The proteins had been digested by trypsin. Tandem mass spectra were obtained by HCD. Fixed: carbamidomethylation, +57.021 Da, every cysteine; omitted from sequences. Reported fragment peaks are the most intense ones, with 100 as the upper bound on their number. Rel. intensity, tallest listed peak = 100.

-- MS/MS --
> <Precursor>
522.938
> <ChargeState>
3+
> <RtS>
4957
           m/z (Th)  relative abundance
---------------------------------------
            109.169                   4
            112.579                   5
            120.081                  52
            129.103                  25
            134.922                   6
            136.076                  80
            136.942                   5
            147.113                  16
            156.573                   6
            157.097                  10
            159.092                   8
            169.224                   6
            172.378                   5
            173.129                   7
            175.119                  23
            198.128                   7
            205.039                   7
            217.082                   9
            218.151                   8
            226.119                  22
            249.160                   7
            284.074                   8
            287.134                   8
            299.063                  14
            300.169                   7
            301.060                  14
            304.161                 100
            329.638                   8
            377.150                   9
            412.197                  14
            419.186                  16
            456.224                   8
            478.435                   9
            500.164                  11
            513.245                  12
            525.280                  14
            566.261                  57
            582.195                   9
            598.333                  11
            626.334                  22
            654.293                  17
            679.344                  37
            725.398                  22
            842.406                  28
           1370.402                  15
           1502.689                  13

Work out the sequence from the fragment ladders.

The 3+ precursor ion, m/z 522.938, has neutral mass 1565.792 Da.

y series read C-terminus first; origin at water plus a proton (19.018):
y1 175.119: +156.101 = R
y2 304.161: +129.042 = E
y3 419.186: +115.025 = D
y4 566.261: +147.075 = F
y5 679.344: +113.083 = L/I
y6 842.406: +163.062 = Y
MH+ exceeds the last y ion by 724.39, corresponding to a gap that this step does not resolve

The b series goes from the N-terminus, and its starting value is a proton (1.007):
b? 513.245: +512.238 = a gap that this step does not resolve
b? 626.334: +113.089 = L/I
b? 725.398: +99.064 = V

Putting the steps together: <gap 512.238>LVYLFDER. This is not a full sequence. Read L as L or I.

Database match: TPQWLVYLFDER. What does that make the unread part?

- TPQW: calculated 512.238, observed 512.238
Total: 1565.788 Da calculated, 1565.792 Da from the precursor.

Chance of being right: 0.99
Fragment annotation:
120.081,immonium F
136.076,immonium Y
159.092,immonium W
175.119,y_1
226.119,internal PQ
287.134,y_2-17
300.169,internal WL
304.161,y_2
412.197,internal PQW
419.186,y_3
513.245,b_4
525.280,internal PQWL
566.261,y_4
598.333,a_5
626.334,b_5
679.344,y_5
725.398,b_6
842.406,y_6